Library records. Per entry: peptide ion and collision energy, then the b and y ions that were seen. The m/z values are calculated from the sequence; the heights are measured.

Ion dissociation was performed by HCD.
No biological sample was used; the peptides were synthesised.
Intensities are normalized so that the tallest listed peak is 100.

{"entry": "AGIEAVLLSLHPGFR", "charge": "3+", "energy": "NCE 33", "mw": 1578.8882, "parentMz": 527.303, "productMz": [129.0659,175.1190,238.6344,242.1499,307.1639,322.1874,363.7059,371.1925,379.2088,407.2219,442.2296,463.7640,476.2616,520.3060,541.2980,569.8402,605.3588,613.3205,654.3821,669.8801,726.4045,754.9328,813.4366,926.5207,1039.6047,1138.6731], "intensity": [6,6,2,21,11,2,4,12,5,29,6,40,100,48,4,26,38,53,2,36,24,5,83,49,26,3], "ann": ["b2","y1","y4++","b3","y5++","y2","y6++","b4","y3","y7++","b5","y8++","y4","y9++","b6","y10++","y11++","y5","b7","y12++","y6","y14++","y7","y8","y9","y10"]}

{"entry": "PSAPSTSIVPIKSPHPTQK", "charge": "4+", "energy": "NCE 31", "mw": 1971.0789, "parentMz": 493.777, "productMz": [147.1128,185.0921,237.1396,256.1292,275.1714,353.1819,354.1954,376.2191,378.2206,397.7114,411.2434,440.2140,461.7589,473.2718,518.3009,541.2617,566.8273,572.9929,616.3615,628.2937,707.3835,716.4196,741.3777,766.9434,794.4155,810.4594,840.4462,922.5105,1035.5946,1132.6473], "intensity": [5,4,2,4,2,1,1,3,23,1,4,3,15,22,8,3,100,7,17,25,14,3,13,1,16,2,2,21,3,4], "ann": ["y1","b2","y4++","b3","y2","b4","y6++","y3","y10+++","y7++","y11+++","b5","y8++","y4","y9++","b6","y10++","y16+++","y11++","b7","y6","y13++","b8","y14++","y7","y15++","b9","y8","y9","y10"]}

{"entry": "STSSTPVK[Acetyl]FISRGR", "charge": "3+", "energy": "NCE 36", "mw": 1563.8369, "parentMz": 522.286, "productMz": [175.1190,189.0870,232.1404,368.2166,453.2694,475.2736,502.8036,551.3300,588.3576,601.8538,645.3699,688.8859,735.4260,739.4097,905.5316,1101.6527], "intensity": [3,14,2,3,6,2,6,81,2,21,32,100,3,3,3,2], "ann": ["y1","b2","y2","y6++","y7++","y4","y8++","y9++","y5","y10++","y11++","y12++","y6","y13++","y7","y9"]}

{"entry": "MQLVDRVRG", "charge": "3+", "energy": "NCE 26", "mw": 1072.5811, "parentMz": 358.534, "productMz": [244.1586,260.1064,301.6721,331.2088,351.2063,407.7483,471.7776,487.3099], "intensity": [16,6,4,2,13,94,100,2], "ann": ["y4++","b2","y5++","y3","y6++","y7++","y8++","y4"]}

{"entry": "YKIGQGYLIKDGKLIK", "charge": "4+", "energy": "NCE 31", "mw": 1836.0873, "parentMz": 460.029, "productMz": [147.1128,187.1441,251.1916,260.1969,279.7023,292.1656,295.6685,305.5393,324.1792,337.2158,343.2340,373.2809,397.5884,401.2633,405.2496,405.7109,416.5956,446.2468,457.8053,459.2818,462.2711,478.2889,501.3759,514.3474,515.9836,558.3973,558.6819,590.3297,595.8790,624.3897,640.3559,647.3511,673.4243,688.4190,716.9297,732.9141,773.4718,789.4561,801.5193,810.4145,914.6033,923.4985,1027.6874,1036.5826,1247.7722], "intensity": [66,3,2,32,100,55,3,3,2,7,10,29,8,50,21,2,7,3,73,2,7,3,1,84,14,20,40,5,20,57,11,19,46,9,67,3,8,2,46,10,12,3,4,2,2], "ann": ["y1","y3++","y4++","y2","y5++","b2","b5++","y8+++","b6++","y6++","y9+++","y3","y10+++","y7++","b3","b7++","y11+++","b12+++","y8++","y12+++","b4","y13+++","y4","y9++","y14+++","y5","y15+++","b5","y10++","y11++","b11++","b6","y6","y12++","y13++","b13++","y14++","b14++","y7","b7","y8","b8","y9","b9","y11"]}

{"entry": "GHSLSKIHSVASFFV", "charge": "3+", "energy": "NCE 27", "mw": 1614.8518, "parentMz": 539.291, "productMz": [118.0863,195.0876,265.1547,282.1197,395.2037,430.7405,474.2565,482.2358,523.7907,559.3093,602.8253,610.3307,676.3595,749.8937,860.4737], "intensity": [49,32,38,11,5,1,2,2,6,15,46,4,100,47,3], "ann": ["y1","b2","y2","b3","b4","b8++","b9++","b5","b10++","b11++","b12++","b6","b13++","b14++","b8"]}

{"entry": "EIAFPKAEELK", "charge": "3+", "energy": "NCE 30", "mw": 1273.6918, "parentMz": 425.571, "productMz": [147.1128,243.1339,260.1969,314.1711,359.2107,389.2395,407.7371,461.2395,481.2713,516.7899,518.2820,589.3192,686.3872,717.4141,814.4669,886.4669,961.5353], "intensity": [27,23,29,6,5,3,100,1,24,24,6,27,3,16,83,2,5], "ann": ["y1","b2","y2","b3","y6++","y3","y7++","b4","y8++","y9++","y4","y5","b6","y6","y7","b8","y8"]}